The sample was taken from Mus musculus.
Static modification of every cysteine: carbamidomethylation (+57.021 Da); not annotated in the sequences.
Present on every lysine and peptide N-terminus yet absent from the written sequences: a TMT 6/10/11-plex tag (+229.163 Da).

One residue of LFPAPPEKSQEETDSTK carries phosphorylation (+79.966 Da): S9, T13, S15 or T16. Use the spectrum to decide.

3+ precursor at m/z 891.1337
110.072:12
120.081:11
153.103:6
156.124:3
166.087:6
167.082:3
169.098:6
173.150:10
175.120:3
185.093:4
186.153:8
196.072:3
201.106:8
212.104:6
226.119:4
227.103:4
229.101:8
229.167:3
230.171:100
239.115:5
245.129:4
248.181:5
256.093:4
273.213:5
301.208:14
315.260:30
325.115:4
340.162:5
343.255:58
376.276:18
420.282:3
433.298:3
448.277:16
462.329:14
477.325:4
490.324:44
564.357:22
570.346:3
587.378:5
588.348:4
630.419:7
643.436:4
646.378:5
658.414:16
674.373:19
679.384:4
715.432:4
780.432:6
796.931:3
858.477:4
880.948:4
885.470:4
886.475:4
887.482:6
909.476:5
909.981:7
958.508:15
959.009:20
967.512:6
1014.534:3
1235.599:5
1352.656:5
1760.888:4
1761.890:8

S9 is the modified position, so the peptide reads LFPAPPEKS[Phospho]QEETDSTK. Judged by y5+ at 780.432 and y6+ at 909.476, the fit is to S9 and not to T13. The signal assigned to y3+ at 564.357, y5+ at 780.432 and y6+ at 909.476 is compatible with S9 and not with S15. Looking at y3+ at 564.357, y5+ at 780.432 and y6+ at 909.476, the match is with S9, not with T16.

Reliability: confident
Fragment annotation: 120.081 F immonium; 169.098 int PA; 227.103 int PE; 230.171 whole tag; 245.129 int FP; 315.260 a1+; 343.255 b1+; 376.276 y1+; 462.329 a2+; 477.325 y2+; 490.324 b2+; 564.357 y3+; 587.378 b3+; 630.419 a4+; 658.414 b4+; 679.384 y4+; 780.432 y5+; 796.931 y10-H3PO4++; 858.477 parent-H3PO4+++; 909.476 y6+; 909.981 y12-H3PO4++; 958.508 y13-H3PO4++; 959.009 y13-H3PO4++ 13C; 1235.599 y9-H3PO4+